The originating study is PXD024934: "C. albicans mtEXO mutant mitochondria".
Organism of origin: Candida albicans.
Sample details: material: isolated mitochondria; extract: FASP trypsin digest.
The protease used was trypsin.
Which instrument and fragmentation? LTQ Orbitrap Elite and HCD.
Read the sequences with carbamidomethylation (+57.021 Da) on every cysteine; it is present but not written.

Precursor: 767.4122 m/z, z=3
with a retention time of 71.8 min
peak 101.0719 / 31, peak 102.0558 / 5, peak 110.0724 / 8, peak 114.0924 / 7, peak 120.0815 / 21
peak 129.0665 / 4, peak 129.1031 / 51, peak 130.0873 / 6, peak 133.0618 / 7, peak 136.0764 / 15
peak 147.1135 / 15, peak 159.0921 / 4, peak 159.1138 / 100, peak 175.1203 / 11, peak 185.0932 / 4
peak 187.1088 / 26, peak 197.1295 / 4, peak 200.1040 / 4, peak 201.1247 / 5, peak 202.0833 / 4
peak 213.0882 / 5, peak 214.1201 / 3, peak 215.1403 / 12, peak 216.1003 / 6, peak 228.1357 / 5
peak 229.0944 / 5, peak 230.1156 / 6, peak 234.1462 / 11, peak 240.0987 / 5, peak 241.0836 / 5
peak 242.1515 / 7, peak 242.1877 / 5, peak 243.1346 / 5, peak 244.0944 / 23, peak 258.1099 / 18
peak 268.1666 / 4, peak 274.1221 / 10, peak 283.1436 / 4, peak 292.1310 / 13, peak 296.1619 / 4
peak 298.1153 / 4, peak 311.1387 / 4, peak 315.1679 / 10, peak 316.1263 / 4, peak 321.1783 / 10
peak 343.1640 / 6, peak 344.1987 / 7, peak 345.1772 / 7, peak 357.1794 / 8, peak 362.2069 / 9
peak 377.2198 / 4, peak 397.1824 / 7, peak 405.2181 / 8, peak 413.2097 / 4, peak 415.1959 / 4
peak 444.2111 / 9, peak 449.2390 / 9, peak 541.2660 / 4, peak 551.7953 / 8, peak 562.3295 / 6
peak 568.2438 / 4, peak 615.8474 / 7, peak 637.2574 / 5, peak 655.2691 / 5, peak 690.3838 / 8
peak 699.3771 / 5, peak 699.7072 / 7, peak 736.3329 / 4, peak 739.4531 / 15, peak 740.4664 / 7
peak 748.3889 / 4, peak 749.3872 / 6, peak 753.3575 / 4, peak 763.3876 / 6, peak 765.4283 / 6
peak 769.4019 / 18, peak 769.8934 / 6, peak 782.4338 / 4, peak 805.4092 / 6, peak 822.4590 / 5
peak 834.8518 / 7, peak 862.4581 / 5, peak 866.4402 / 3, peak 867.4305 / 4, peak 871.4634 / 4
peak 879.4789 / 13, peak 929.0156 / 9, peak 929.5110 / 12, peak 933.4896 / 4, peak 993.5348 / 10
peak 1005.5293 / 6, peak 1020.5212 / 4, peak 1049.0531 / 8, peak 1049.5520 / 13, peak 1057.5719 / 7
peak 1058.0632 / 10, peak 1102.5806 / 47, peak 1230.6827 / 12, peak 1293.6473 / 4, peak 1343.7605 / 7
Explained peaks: 159.1138: a2, 129.1031: y1-H2O, 1102.5806: y10, 101.0719: imm(Q), 187.1088: b2, 147.1135: y1, 879.4789: y16 2+, 1049.5520: y19-NH3 2+ M+1, 1230.6827: y11, 929.5110: y17 2+ M+1, 234.1462: y2, 321.1783: y3, 315.1679: b3, 993.5348: y18 2+, 929.0156: y17 2+, 444.2111: b4, 449.2390: y4, 1049.0531: y19-NH3 2+, 551.7953: y10 2+, 357.1794: internal VQE, 690.3838: y6, 615.8474: y11 2+, 1343.7605: y12, 1057.5719: y19 2+, 343.1640: internal EVN, 130.0873: y1-NH3, 805.4092: y7, 765.4283: y14 2+, 562.3295: y5, 1005.5293: y9, 822.4590: y15 2+, 102.0558: imm(E), 415.1959: internal VNNS, 316.1263: internal NNS, 298.1153: internal NNS-H2O, 541.2660: internal PSIDQ, 753.3575: b7-H2O
Call: SVQEVNNSVIKPSIDQIQSSK - 99%
PTMs: none
Formula: C97H166N28O36
Calculated mass: 2299.2020 Da
Mass error: +5.6 ppm
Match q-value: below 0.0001
Taxon: Candida albicans
Order taken from the database: S1-V2, S8-V9, S13-I14